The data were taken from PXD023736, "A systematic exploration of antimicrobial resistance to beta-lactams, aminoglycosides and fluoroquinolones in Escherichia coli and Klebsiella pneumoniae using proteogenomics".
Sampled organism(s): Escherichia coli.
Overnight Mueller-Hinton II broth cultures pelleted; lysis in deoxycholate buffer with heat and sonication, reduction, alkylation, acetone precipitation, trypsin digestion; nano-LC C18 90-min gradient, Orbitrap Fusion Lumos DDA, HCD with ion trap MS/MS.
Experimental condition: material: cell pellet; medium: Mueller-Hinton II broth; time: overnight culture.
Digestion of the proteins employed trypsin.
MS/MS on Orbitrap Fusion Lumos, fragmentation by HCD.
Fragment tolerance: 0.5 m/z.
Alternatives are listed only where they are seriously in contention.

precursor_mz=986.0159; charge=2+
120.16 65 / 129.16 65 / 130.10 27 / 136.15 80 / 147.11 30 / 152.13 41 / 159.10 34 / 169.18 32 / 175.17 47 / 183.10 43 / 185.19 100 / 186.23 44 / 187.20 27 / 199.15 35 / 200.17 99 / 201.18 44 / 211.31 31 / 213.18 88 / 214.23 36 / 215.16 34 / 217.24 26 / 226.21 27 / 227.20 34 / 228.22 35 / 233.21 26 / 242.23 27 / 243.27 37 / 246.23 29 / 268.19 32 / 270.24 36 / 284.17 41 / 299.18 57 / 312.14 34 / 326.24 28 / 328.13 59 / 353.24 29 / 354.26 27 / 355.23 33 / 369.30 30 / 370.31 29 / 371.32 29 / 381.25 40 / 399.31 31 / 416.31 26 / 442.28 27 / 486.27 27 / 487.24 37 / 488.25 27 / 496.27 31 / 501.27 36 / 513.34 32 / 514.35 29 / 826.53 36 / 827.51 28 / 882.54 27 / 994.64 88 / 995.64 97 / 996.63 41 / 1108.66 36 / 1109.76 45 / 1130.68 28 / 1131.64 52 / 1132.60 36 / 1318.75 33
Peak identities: y1 (175.17), y4 (416.31), y5 (487.24), y8 (826.53), y10 (994.64), y11 (1109.76), b2 (200.17), b3 (299.18), b2-17 (183.10), imm F (120.16)
Likeliest peptide: AQVFTDSLN[Deamidated]PAPLEALAGR
How sure: 65%
Other possibilities: AQVFTDSLNPAPLEALAGR picked at isotope +1, 15%
Deamidation and a 13C precursor both add about 1 Da.
Measured neutral mass: 1970.017 Da